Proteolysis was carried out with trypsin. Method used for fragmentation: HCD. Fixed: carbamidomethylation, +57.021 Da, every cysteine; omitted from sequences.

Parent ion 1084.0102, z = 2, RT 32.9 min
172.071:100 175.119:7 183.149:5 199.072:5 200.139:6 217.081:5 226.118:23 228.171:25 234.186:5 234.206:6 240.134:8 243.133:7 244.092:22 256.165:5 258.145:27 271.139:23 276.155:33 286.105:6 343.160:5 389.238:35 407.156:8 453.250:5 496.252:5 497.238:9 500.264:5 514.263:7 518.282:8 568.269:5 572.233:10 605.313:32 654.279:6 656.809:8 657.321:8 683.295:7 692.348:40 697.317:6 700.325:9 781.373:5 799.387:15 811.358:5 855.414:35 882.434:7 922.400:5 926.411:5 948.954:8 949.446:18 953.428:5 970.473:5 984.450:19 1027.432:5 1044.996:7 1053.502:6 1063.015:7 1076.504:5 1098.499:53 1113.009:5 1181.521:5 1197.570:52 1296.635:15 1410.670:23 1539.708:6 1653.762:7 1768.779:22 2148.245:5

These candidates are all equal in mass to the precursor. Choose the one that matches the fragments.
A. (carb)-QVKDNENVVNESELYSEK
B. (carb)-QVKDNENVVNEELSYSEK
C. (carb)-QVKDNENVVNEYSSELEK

C fits best.

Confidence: very high
Matched peaks: 172.07 is b1, 199.07 is internal-SE-H2O, 217.08 is internal-SE, 228.17 is internal-VK, 243.13 is internal-EL, 244.09 is internal-NE, 258.15 is y2-H2O, 271.14 is b2, 276.16 is y2, 343.16 is internal-ENV, 389.24 is y3, 407.16 is internal-NEY, 496.25 is b4-H2O, 497.24 is b4-NH3, 500.26 is y4-H2O, 514.26 is b4, 518.28 is y4, 605.31 is y5, 656.81 is b11++, 692.35 is y6, 697.32 is y12-NH3++, 855.41 is y7, 948.95 is y16++, 953.43 is b8-NH3, 970.47 is b8, 984.45 is y8, 1098.50 is y9, 1197.57 is y10, 1296.64 is y11, 1410.67 is y12, 1539.71 is y13, 1653.76 is y14, 1768.78 is y15